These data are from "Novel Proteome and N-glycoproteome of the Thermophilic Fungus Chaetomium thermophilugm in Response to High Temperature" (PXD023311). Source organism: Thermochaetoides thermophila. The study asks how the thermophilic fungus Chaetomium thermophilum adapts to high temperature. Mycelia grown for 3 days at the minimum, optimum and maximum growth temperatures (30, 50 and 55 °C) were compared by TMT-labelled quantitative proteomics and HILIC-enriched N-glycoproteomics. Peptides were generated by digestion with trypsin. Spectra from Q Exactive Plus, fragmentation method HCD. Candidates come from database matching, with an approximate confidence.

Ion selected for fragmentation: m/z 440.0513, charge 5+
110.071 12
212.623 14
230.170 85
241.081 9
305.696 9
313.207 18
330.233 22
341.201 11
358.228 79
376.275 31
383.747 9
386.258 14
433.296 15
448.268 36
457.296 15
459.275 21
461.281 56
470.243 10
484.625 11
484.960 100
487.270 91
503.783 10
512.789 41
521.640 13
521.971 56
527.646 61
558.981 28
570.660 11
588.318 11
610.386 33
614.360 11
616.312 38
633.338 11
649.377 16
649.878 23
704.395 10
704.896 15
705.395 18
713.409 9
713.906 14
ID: (tmt)-QEEQAK(tmt)EERPHK(tmt) (confidence 0.99)
Monoisotopic mass: 2195.2267 Da | Mass error: -3.0 ppm | Share of listed intensity explained: 70% | Bonds covered: 10 of 11 | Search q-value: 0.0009 | Measured neutral mass: 2195.220 Da | Residues whose order the peaks leave open: P10-H11
Fragment annotation: 376.275 is y1 | 610.386 is y3 | 305.696 is y3^2 | 383.747 is y4^2 | 448.268 is y5^2 | 512.789 is y6^2 | 461.281 is y7^3 | 484.960 is y8^3 | 527.646 is y9^3 | 570.660 is y10^3 | 358.228 is b1 | 487.270 is b2 | 616.312 is b3 | 503.783 is y6-H2O^2 | 470.243 is b2-NH3 | 330.233 is a1 | 459.275 is a2 | 588.318 is a3 | 110.071 is H immonium | 230.170 is intact tag